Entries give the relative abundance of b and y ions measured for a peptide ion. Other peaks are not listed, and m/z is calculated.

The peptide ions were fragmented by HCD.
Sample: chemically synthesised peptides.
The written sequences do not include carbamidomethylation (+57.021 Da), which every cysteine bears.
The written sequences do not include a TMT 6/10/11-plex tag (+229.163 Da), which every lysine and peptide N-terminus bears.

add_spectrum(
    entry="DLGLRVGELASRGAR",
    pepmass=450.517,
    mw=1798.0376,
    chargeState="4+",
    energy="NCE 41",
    peaks=[(175.119, 28, "y1"), (230.143, 3, "y4²⁺"), (246.156, 3, "y2"), (273.659, 4, "y5²⁺"), (303.178, 27, "y3"), (309.178, 6, "y6²⁺"), (345.197, 53, "b1"), (365.720, 41, "y7²⁺"), (391.227, 2, "y11³⁺"), (392.748, 17, "b5²⁺"), (428.921, 2, "y12³⁺"), (430.241, 4, "y8²⁺"), (447.928, 6, "y13³⁺"), (458.281, 21, "b2"), (458.752, 55, "y9²⁺"), (470.793, 19, "b7²⁺"), (485.623, 61, "y14³⁺"), (499.630, 3, "b12³⁺"), (508.286, 41, "y10²⁺"), (515.303, 68, "b3"), (518.637, 2, "b13³⁺"), (535.314, 100, "b8²⁺"), (542.316, 5, "b14³⁺"), (546.311, 2, "y5"), (591.856, 16, "b9²⁺"), (617.348, 2, "y6"), (627.374, 9, "b10²⁺"), (628.387, 13, "b4"), (670.890, 2, "b11²⁺"), (671.389, 3, "y13²⁺"), (859.474, 2, "y8"), (916.496, 1, "y9")]
)

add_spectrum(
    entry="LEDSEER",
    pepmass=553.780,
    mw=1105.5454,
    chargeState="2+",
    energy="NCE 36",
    peaks=[(175.119, 85, "y1"), (304.162, 100, "y2"), (343.254, 20, "b1"), (472.297, 14, "b2"), (520.236, 76, "y4"), (587.324, 81, "b3"), (635.263, 22, "y5"), (674.356, 29, "b4"), (764.306, 23, "y6"), (803.398, 84, "b5"), (932.441, 36, "b6")]
)

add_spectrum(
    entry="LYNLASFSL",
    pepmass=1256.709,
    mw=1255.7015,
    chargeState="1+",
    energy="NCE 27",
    peaks=[(343.254, 26, "b1"), (506.318, 30, "b2"), (524.271, 1, "y5"), (620.361, 46, "b3"), (637.356, 1, "y6"), (733.445, 75, "b4"), (804.482, 100, "b5"), (891.514, 68, "b6"), (914.462, 3, "y8"), (1038.582, 51, "b7"), (1125.614, 43, "b8")]
)

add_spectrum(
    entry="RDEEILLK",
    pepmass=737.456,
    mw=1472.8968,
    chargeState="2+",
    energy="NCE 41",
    peaks=[(376.276, 100, "y1"), (380.195, 7, "b4²⁺"), (386.271, 20, "b1"), (487.310, 7, "y6²⁺"), (489.360, 23, "y2"), (501.298, 18, "b2"), (602.444, 13, "y3"), (630.341, 9, "b3"), (715.528, 8, "y4"), (759.383, 22, "b4"), (872.468, 7, "b5"), (973.613, 7, "y6"), (985.552, 14, "b6"), (1088.640, 6, "y7")]
)

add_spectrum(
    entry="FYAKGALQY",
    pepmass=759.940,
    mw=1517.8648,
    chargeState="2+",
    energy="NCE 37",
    peaks=[(182.081, 3, "y1"), (310.140, 3, "y2"), (377.239, 44, "b1"), (484.802, 18, "b4²⁺"), (513.313, 31, "b5²⁺"), (540.302, 37, "b2"), (548.831, 100, "b6²⁺"), (605.373, 64, "b7²⁺"), (611.339, 28, "b3"), (669.403, 62, "b8²⁺"), (908.540, 23, "y6"), (968.597, 7, "b4"), (979.577, 25, "y7"), (1025.618, 17, "b5"), (1096.656, 15, "b6"), (1142.641, 30, "y8"), (1209.740, 8, "b7")]
)

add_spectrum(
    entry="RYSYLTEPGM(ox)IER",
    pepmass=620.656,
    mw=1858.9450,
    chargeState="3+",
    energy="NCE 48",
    peaks=[(175.119, 100, "y1"), (193.639, 21, "b1²⁺"), (275.171, 8, "b2²⁺"), (304.162, 13, "y2"), (318.687, 27, "b3²⁺"), (359.681, 2, "y6²⁺"), (386.271, 15, "b1"), (400.219, 31, "b4²⁺"), (417.246, 15, "y3"), (456.761, 17, "b5²⁺"), (507.285, 10, "b6²⁺"), (549.335, 3, "b2"), (571.806, 15, "b7²⁺"), (620.332, 21, "b8²⁺"), (636.367, 14, "b3"), (648.843, 6, "b9²⁺"), (799.430, 15, "b4"), (912.514, 4, "b5"), (1013.562, 2, "b6"), (1142.604, 3, "b7")]
)

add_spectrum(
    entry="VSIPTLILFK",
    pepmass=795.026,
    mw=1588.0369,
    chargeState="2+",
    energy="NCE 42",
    peaks=[(329.239, 38, "b1"), (376.276, 26, "y1"), (416.271, 100, "b2"), (523.344, 27, "y2"), (529.355, 34, "b3"), (626.407, 2, "b4"), (636.428, 22, "y3"), (727.455, 9, "b5"), (749.512, 8, "y4"), (840.539, 9, "b6"), (862.596, 4, "y5"), (953.623, 5, "b7"), (963.644, 2, "y6"), (1060.697, 17, "y7"), (1066.707, 2, "b8"), (1260.813, 2, "y9")]
)

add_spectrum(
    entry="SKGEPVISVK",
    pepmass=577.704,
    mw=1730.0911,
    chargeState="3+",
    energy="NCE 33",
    peaks=[(317.202, 2, "b1"), (337.734, 4, "b2²⁺"), (338.234, 2, "y4²⁺"), (366.244, 3, "b3²⁺"), (376.276, 17, "y1"), (430.766, 100, "b4²⁺"), (436.294, 6, "y6²⁺"), (475.344, 9, "y2"), (479.292, 17, "b5²⁺"), (528.826, 57, "b6²⁺"), (529.326, 24, "y8²⁺"), (562.376, 26, "y3"), (585.368, 25, "b7²⁺"), (628.884, 8, "b8²⁺"), (675.460, 13, "y4"), (678.419, 2, "b9²⁺"), (707.955, 1, "y9²⁺"), (774.529, 1, "y5"), (860.524, 3, "b4"), (871.581, 11, "y6"), (1056.645, 1, "b6")]
)

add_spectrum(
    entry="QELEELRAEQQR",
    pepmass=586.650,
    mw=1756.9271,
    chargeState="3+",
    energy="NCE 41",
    peaks=[(175.119, 100, "y1"), (303.178, 9, "y2"), (358.229, 39, "b1"), (394.212, 5, "y6²⁺"), (431.236, 33, "y3"), (450.754, 98, "y7²⁺"), (487.271, 100, "b2"), (515.275, 22, "y8²⁺"), (560.279, 18, "y4"), (564.317, 15, "b7²⁺"), (579.797, 4, "y9²⁺"), (599.835, 3, "b8²⁺"), (600.355, 51, "b3"), (631.316, 60, "y5"), (636.339, 24, "y10²⁺"), (664.356, 20, "b9²⁺"), (700.860, 10, "y11²⁺"), (728.386, 22, "b10²⁺"), (729.398, 63, "b4"), (858.441, 41, "b5"), (971.525, 7, "b6")]
)

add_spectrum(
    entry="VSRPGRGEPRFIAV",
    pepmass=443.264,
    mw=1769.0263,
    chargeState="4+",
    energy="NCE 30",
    peaks=[(118.086, 50, "y1"), (189.123, 27, "y2"), (286.690, 63, "b3²⁺"), (294.854, 8, "b6³⁺"), (329.239, 7, "b1"), (356.875, 100, "b8³⁺"), (416.271, 17, "b2"), (441.260, 13, "b10³⁺"), (490.283, 19, "b11³⁺"), (527.977, 18, "b12³⁺"), (534.809, 8, "b8²⁺"), (551.656, 28, "b13³⁺"), (599.838, 64, "y11²⁺"), (702.430, 52, "y6")]
)